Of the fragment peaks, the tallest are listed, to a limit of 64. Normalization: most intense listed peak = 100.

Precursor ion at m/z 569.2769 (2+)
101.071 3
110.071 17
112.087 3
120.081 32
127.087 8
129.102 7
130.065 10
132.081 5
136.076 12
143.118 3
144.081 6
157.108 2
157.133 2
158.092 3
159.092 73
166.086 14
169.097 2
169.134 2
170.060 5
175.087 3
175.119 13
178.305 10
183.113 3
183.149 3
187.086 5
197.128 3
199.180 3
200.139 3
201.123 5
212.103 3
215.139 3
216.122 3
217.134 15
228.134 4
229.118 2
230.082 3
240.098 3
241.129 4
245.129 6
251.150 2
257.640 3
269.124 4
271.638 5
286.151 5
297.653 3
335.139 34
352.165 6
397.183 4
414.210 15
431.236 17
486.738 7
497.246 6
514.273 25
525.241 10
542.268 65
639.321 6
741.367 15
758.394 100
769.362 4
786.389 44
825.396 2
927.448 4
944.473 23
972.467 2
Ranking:
  REQQPFWF | very strong
Explained intensity: 66%; Cleavages seen: 6 of 7; Organism: Scylla paramamosain; Precursor neutral mass: 1136.539 Da
Fragment matches:
101.071 3 Imm-Q
110.071 17 unassigned
112.087 3 Imm-R-NH3
120.081 32 Imm-F
127.087 8 unassigned
129.102 7 unassigned
130.065 10 unassigned
132.081 5 unassigned
136.076 12 unassigned
143.118 3 unassigned
144.081 6 unassigned
157.108 2 unassigned
157.133 2 unassigned
158.092 3 unassigned
159.092 73 Imm-W
166.086 14 y1+
169.097 2 unassigned
169.134 2 unassigned
170.060 5 unassigned
175.087 3 unassigned
175.119 13 unassigned
178.305 10 unassigned
183.113 3 unassigned
183.149 3 unassigned
187.086 5 unassigned
197.128 3 unassigned
199.180 3 unassigned
200.139 3 unassigned
201.123 5 unassigned
212.103 3 unassigned
215.139 3 unassigned
216.122 3 unassigned
217.134 15 int(PF-CO)
228.134 4 unassigned
229.118 2 unassigned
230.082 3 unassigned
240.098 3 unassigned
241.129 4 unassigned
245.129 6 int(PF)
251.150 2 unassigned
257.640 3 unassigned
269.124 4 b2-NH3+
271.638 5 b4++
286.151 5 b2+
297.653 3 unassigned
335.139 34 unassigned
352.165 6 y2+
397.183 4 b3-NH3+
414.210 15 b3+
431.236 17 unassigned
486.738 7 b7++
497.246 6 unassigned
514.273 25 a4+
525.241 10 b4-NH3+
542.268 65 b4+
639.321 6 b5+
741.367 15 unassigned
758.394 100 a6+
769.362 4 b6-NH3+
786.389 44 b6+
825.396 2 unassigned
927.448 4 unassigned
944.473 23 a7+
972.467 2 b7+

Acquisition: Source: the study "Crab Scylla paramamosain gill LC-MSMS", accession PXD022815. This sample is of Scylla paramamosain origin. Digest: trypsin. Acquisition details: instrument Orbitrap Fusion Lumos, fragmentation HCD.